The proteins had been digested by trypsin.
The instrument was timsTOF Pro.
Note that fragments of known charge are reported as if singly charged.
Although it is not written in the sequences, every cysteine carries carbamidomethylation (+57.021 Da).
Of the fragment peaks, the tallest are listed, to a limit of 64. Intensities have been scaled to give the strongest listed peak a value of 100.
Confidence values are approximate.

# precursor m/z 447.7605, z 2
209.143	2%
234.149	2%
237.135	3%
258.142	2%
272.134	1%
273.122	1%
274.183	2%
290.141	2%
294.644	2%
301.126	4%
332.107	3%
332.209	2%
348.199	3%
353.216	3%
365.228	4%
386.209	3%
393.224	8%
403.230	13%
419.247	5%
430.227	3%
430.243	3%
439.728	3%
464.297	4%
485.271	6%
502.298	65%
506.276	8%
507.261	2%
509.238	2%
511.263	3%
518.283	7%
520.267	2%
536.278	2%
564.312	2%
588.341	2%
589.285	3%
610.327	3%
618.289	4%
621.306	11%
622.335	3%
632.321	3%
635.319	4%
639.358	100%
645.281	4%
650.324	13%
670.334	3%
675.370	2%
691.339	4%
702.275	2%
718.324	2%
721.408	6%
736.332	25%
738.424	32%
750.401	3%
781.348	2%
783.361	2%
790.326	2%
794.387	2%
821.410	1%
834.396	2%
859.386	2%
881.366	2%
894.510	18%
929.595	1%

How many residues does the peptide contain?
8 residues in total.

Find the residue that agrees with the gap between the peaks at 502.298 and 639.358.
The spacing of 137.060 matches histidine (H), whose residue mass is 137.059.

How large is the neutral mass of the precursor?
Neutral mass = 2 × (m/z − 1.00728) = 893.506 Da.

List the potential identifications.
GVVHVIDR
Posterior probability: 99%

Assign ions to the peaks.
237.135 is int(VH) | 272.134 is y2-H2O | 273.122 is y2-NH3 | 290.141 is y2 | 365.228 is a4 | 386.209 is y3-NH3 | 393.224 is b4 | 403.230 is y3 | 419.247 is y7(2+) | 485.271 is y4-NH3 | 502.298 is y4 | 622.335 is y5-NH3 | 639.358 is y5 | 721.408 is y6-NH3 | 738.424 is y6 | 894.510 is parent

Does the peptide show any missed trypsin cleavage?
None.

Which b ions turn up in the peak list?
b4.

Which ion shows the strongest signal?
It is y5 at m/z 639.358: the last 5 residues (HVIDR), charge 1+.